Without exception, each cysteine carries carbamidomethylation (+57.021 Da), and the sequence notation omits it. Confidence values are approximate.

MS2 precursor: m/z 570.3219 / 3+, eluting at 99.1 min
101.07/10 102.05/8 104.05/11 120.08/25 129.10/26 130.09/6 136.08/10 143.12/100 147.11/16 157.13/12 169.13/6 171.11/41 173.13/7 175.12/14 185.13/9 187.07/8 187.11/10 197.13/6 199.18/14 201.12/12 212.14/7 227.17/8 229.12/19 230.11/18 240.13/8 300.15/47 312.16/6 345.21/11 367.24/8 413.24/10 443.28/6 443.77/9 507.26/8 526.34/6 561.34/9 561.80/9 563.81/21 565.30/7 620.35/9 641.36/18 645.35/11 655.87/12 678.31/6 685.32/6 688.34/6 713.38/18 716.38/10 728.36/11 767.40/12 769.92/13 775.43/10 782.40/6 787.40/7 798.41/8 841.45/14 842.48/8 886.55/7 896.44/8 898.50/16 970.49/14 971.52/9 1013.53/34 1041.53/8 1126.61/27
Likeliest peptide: GIIDAILDGSID[Dehydrated]KAPTK
Confidence: toss-up, 40%
Alternative assignments: GIIDAILDGSIDKAPT[Dehydrated]K - toss-up, 40%
These differ only in where the modification sits.
Peak labels for the first candidate:
101.07/10(?) 102.05/8(?) 104.05/11(?) 120.08/25(?) 129.10/26(y1-H2O) 130.09/6(y1-NH3) 136.08/10(?) 143.12/100(a2) 147.11/16(y1) 157.13/12(internal-AI-CO) 169.13/6(?) 171.11/41(b2) 173.13/7(internal-SI-CO) 175.12/14(?) 185.13/9(internal-AI) 187.07/8(internal-DA) 187.11/10(?) 197.13/6(?) 199.18/14(internal-II-CO) 201.12/12(internal-SI) 212.14/7(?) 227.17/8(internal-II) 229.12/19(internal-ID) 230.11/18(?) 240.13/8(?) 300.15/47(internal-IDA) 312.16/6(?) 345.21/11(y3) 367.24/8(?) 413.24/10(internal-IIDA) 443.28/6(?) 443.77/9(?) 507.26/8(y10^2+) 526.34/6(y5-H2O) 561.34/9(?) 561.80/9(?) 563.81/21(y11^2+) 565.30/7(?) 620.35/9(y12^2+) 641.36/18(y6) 645.35/11(?) 655.87/12(y13^2+) 678.31/6(?) 685.32/6(?) 688.34/6(?) 713.38/18(y14^2+) 716.38/10(?) 728.36/11(?) 767.40/12(?) 769.92/13(y15^2+) 775.43/10(?) 782.40/6(?) 787.40/7(?) 798.41/8(?) 841.45/14(?) 842.48/8(?) 886.55/7(?) 896.44/8(?) 898.50/16(y9) 970.49/14(?) 971.52/9(?) 1013.53/34(y10) 1041.53/8(?) 1126.61/27(y11)

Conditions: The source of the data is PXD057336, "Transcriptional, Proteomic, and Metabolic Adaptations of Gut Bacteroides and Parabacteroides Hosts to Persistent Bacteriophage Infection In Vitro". Proteins were proteolysed with trypsin. The mass spectrometer used was Orbitrap Exploris 480, with HCD as the fragmentation method.